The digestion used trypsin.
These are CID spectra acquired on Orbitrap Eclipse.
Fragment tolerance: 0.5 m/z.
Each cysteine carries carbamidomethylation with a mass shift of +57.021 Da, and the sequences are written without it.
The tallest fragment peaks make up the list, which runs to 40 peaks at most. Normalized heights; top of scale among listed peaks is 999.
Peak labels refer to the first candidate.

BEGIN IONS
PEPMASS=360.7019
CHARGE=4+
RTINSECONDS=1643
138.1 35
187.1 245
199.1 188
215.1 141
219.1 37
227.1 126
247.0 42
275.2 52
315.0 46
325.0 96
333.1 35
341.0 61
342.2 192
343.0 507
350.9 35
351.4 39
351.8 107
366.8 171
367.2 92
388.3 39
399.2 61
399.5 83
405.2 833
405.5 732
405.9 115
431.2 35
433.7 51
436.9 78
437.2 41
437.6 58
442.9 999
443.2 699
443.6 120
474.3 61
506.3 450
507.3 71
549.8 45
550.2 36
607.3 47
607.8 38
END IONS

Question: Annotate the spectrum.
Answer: 215.1 (a2 or b4²⁺), 275.2 (y2), 325.0 (b3-NH3), 342.2 (b3), 351.8 (b9³⁺), 367.2 (y9³⁺), 388.3 (y3), 442.9 (y11³⁺), 506.3 (y8²⁺), 549.8 (y9²⁺)

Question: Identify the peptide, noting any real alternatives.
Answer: {"NKVSEEHDILKK": "99%"}

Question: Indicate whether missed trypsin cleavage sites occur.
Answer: 2: after K2 and K11.